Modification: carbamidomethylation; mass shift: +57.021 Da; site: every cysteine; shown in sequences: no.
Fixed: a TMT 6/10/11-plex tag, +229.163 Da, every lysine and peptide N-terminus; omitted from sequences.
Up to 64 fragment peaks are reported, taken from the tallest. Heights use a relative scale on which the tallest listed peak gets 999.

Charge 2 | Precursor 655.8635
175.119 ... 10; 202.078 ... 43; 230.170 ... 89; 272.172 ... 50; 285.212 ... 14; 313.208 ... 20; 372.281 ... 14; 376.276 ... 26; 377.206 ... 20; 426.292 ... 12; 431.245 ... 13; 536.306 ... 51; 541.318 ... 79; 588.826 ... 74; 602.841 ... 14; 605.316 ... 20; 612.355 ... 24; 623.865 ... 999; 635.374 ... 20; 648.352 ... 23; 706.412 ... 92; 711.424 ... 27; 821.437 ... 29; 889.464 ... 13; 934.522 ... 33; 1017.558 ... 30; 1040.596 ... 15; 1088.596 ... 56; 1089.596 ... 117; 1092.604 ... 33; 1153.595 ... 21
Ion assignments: 376.276 y1; 536.306 y2; 635.374 y3; 706.412 y4; 821.437 y5; 934.522 y6; 377.206 b1; 605.316 b3; 426.292 b2-CH4SO; 541.318 b3-CH4SO; 612.355 b4-CH4SO; 711.424 b5-CH4SO; 623.865 parent-CH4SO^2+; 230.170 whole tag
Suggested sequence: M[Oxidation]LDAVCK (probable)
Modifications: oxidation on M1
Calculated mass: 1309.7140 Da
Mass error: -1.2 ppm
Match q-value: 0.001
Cleavage: one end was not made by the enzyme
Order not fixed by the main ion series: none

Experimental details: The sample was sourced from Chryseobacterium sp. P567. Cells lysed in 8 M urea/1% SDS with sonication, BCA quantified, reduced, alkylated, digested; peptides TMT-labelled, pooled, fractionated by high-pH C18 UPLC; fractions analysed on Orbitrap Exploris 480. Sample conditions: strain: WX1; material: cells; time: 24 h; medium: doxycycline degradation medium. Protease used: trypsin. Spectra from Orbitrap Exploris 480, fragmentation method HCD.